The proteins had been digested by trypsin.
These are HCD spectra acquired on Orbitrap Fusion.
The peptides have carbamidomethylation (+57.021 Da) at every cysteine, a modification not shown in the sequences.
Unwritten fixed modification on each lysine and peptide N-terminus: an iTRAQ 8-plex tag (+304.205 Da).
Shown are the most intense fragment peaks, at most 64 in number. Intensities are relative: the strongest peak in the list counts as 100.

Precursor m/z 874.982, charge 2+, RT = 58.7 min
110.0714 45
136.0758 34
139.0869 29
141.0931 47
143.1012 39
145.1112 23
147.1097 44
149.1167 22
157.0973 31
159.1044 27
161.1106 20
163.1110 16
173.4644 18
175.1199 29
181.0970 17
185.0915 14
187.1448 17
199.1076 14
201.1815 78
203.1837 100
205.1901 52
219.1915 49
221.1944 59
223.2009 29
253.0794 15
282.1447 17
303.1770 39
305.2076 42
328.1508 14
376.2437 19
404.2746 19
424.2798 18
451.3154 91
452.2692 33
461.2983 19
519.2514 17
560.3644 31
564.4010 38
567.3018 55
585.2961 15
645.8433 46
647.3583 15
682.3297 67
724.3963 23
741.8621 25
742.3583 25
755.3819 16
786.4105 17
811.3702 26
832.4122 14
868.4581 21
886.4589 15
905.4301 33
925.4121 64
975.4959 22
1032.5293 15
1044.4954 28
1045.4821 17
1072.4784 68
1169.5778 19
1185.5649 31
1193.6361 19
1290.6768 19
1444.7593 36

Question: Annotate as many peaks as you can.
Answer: 451.3154 = y1, 564.4010 = y2, 567.3018 = b2, 682.3297 = b3, 811.3702 = b4, 925.4121 = b5, 1072.4784 = b6, 1185.5649 = b7, 424.2798 = a1, 305.2076 = whole tag

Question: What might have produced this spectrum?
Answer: FDDENFILK, 0.99

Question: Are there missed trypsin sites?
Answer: Count: 0.